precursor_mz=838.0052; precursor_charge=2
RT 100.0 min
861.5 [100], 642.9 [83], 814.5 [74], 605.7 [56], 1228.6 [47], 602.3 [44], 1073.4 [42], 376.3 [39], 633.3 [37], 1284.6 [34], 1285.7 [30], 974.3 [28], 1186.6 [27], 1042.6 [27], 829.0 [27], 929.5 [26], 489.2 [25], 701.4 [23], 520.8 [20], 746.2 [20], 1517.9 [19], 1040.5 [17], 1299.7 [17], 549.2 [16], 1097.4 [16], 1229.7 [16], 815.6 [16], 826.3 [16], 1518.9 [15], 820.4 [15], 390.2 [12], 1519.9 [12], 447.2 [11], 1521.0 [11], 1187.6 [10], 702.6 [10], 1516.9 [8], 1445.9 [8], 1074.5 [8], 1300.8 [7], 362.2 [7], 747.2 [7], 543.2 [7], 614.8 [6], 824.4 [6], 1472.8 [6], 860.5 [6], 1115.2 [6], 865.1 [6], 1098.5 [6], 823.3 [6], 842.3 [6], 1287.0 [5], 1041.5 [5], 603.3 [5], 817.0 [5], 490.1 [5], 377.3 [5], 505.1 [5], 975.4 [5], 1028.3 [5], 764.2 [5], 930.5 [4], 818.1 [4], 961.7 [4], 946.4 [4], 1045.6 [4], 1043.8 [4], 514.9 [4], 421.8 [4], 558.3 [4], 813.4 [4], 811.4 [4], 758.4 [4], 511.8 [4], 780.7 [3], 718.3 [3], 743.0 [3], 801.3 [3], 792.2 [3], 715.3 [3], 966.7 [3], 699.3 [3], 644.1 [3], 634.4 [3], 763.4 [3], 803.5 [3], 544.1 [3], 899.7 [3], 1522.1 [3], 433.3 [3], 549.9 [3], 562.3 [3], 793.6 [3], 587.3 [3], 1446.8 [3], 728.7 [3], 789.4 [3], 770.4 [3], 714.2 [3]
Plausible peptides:
- [TMT6plex]-C[Carbamidomethyl]GWLDLVLLK[TMT6plex] (confident)
PTMs: a TMT 6/10/11-plex tag on the N-terminus, carbamidomethylation on C1 and a TMT 6/10/11-plex tag on K10
Mass error: +0.8 ppm
Backbone bonds with an ion: 9 of 9
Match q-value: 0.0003
Species: Homo sapiens
Observed mass: 1673.996 Da
Order taken from the database: none
Peaks accounted for:
- 376.3: y1
- 377.3: y1 M+1
- 390.2: b1
- 447.2: b2
- 489.2: y2
- 490.1: y2 M+1
- 602.3: y3
- 603.3: y3 M+1
- 614.8: y8²⁺
- 633.3: b3
- 634.4: b3 M+1
- 701.4: y4
- 702.6: y4 M+1
- 718.3: a4
- 746.2: b4
- 747.2: b4 M+1
- 814.5: y5
- 815.6: y5 M+1
- 829.0: prec-H2O²⁺
- 861.5: b5
- 929.5: y6
- 930.5: y6 M+1
- 946.4: a6
- 974.3: b6
- 975.4: b6 M+1
- 1042.6: y7
- 1043.8: y7 M+1
- 1073.4: b7
- 1074.5: b7 M+1
- 1186.6: b8
- 1187.6: b8 M+1
- 1228.6: y8
- 1229.7: y8 M+1
- 1285.7: y9
- 1299.7: b9
- 1300.8: b9 M+1

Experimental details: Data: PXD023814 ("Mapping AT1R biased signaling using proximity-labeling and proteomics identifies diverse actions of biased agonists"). This sample is of Homo sapiens origin. The study maps proteins near the angiotensin II type 1 receptor (AT1R) after stimulation with six ligands of different bias (full agonist, partial agonist, G protein-biased and beta-arrestin-biased agonists) at 90 s, 10 min and 60 min, using APEX peroxidase proximity labeling in receptor-overexpressing cells. Biotinylated proteins were enriched and quantified by multiplexed TMT proteomics, with four independent experiments per time point. Experimental condition: material: cells (streptavidin-enriched proximity-labeled proteins); genotype: doxycycline-inducible AT1R-APEX overexpression; extract: biotin-streptavidin enrichment; method: TMT multiplexed labeling, Orbitrap. Protease used: trypsin. Fragmented using CID. Fragment tolerance: 0.5 m/z.